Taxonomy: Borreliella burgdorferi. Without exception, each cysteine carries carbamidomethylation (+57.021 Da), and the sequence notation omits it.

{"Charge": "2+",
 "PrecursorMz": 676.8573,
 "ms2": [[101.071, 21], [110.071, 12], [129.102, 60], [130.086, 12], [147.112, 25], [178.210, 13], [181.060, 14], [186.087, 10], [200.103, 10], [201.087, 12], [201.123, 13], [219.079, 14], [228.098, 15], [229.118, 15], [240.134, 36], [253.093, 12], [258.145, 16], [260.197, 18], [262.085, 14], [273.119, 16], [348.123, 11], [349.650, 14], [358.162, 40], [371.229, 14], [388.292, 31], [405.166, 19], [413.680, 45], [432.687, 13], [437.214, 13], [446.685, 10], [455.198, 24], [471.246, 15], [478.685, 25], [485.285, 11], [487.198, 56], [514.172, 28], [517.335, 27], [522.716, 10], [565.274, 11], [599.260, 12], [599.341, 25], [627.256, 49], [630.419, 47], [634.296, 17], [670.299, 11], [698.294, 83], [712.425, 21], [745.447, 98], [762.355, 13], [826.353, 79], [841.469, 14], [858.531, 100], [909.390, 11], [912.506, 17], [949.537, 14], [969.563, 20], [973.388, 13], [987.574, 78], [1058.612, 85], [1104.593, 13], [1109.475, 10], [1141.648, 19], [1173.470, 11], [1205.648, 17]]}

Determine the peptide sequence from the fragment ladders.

The precursor m/z of 676.8573 at charge 2+ translates to a neutral mass of 1351.700 Da.

y series, C-terminal end first, starting from the mass of water plus a proton (19.018):
y1 147.112: +128.094 = K
y2 260.197: +113.085 = L/I
y3 388.292: +128.095 = K
y4 517.335: +129.043 = E
y5 630.419: +113.084 = L/I
y6 745.447: +115.028 = D
y7 858.531: +113.084 = L/I
Difference between MH+ and the last y ion: 494.18 = residues not identified by this step

Together the steps give [494.18]LDLEKLK, with each open stretch written as its mass. L is written for L/I.

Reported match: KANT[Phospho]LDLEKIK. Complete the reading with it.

Gap 494.18 -> KANT[Phospho] (494.189)
Total: 1351.711 Da calculated, 1351.700 Da from the precursor.

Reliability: confident
Fragment assignments: 147.112 y1, 260.197 y2, 388.292 y3, 517.335 y4, 630.419 y5, 745.447 y6, 858.531 y7, 129.102 y1-H2O, 130.086 y1-NH3, 358.162 int DLE, 371.229 int LEK, 471.246 int LDLE